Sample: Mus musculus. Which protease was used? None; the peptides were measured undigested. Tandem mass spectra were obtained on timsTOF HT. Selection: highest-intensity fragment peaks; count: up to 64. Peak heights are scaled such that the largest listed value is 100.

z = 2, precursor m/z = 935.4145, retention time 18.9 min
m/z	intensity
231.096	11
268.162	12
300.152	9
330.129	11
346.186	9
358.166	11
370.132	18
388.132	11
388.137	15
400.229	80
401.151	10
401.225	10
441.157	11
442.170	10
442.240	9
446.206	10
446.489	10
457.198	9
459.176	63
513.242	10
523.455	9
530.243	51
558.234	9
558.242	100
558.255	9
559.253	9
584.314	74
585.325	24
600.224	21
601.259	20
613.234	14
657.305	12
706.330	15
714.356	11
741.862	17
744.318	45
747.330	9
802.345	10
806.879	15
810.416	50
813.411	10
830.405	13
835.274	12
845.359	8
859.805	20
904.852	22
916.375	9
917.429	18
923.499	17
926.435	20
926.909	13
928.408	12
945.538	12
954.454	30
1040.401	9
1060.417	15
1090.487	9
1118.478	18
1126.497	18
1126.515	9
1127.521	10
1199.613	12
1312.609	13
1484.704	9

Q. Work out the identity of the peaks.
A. y3 +PRE-[-0.9840] at 400.229, y5 +PS at 584.314, y7 +PE at 810.416, y9 +GS at 954.454, y11 +GD at 1126.515, y12 +W at 1312.609, y13^2 +V at 706.330, y14^2 +A at 741.862, b3 +EEE at 388.137, b4 +A at 459.176, b5 +V at 558.242, b6 +W at 744.318, b8 +GD at 916.375, b10 +GS at 1060.417, b4-H2O at 441.157, a2 at 231.096, precursor-NH3^2 at 926.909, internal EEA at 330.129, y11 13C at 1127.521

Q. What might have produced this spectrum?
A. EEEAVWGDGSPEPSPRE-[-0.9840] (confidence 99%)

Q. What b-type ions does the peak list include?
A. b3, b4, b5, b6, b8 and b10.